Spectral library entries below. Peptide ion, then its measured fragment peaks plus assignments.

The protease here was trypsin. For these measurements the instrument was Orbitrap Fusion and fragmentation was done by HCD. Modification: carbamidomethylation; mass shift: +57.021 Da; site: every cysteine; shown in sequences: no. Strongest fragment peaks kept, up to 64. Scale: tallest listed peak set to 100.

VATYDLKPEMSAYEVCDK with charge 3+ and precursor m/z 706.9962
171.113 [75.00] (b2)
173.092 [10.30]
173.460 [64.55]
173.469 [13.38]
185.165 [16.16]
211.144 [9.30]
227.103 [18.40]
227.139 [10.83]
229.118 [16.32]
237.123 [39.04]
242.186 [20.47]
249.090 [16.22]
254.150 [21.23] (b3-H2O)
256.166 [24.29]
262.140 [10.71] (y2)
265.117 [19.70]
272.160 [30.96] (b3)
302.135 [53.61]
308.090 [11.98]
337.151 [21.68]
365.105 [27.61]
369.178 [13.99]
369.250 [21.66]
380.145 [46.56] (internal-TYD)
397.170 [11.11]
397.201 [9.52]
401.203 [47.92]
402.236 [13.64]
422.171 [29.00] (y3)
451.184 [9.71] (internal-ATYD)
493.230 [12.70] (internal-TYDL)
514.289 [12.52]
521.240 [35.33] (y4)
629.364 [24.07]
650.282 [45.04] (y5)
652.356 [15.26]
664.779 [11.05] (y11^2+)
667.972 [17.63]
668.638 [14.81]
701.664 [9.91]
704.911 [20.63]
708.902 [17.35]
709.307 [15.92]
728.828 [14.65] (y12^2+)
729.329 [16.65] (y12^2+ isotope)
785.369 [25.66] (y13^2+)
789.393 [39.67]
792.425 [18.82]
813.345 [54.00] (y6)
842.882 [22.00] (y14^2+)
884.382 [22.51] (y7)
902.474 [53.37]
924.915 [41.67]
942.526 [11.87]
971.412 [22.19] (y8)
974.937 [54.15] (y16^2+)
1001.448 [9.51] (y17-H2O^2+)
1010.451 [22.91] (y17^2+)
1015.558 [47.53]
1102.453 [15.67] (y9)
1114.626 [14.90]
1118.552 [9.23]
1168.598 [10.96]
1328.549 [100.00] (y11)
Match probability: 99%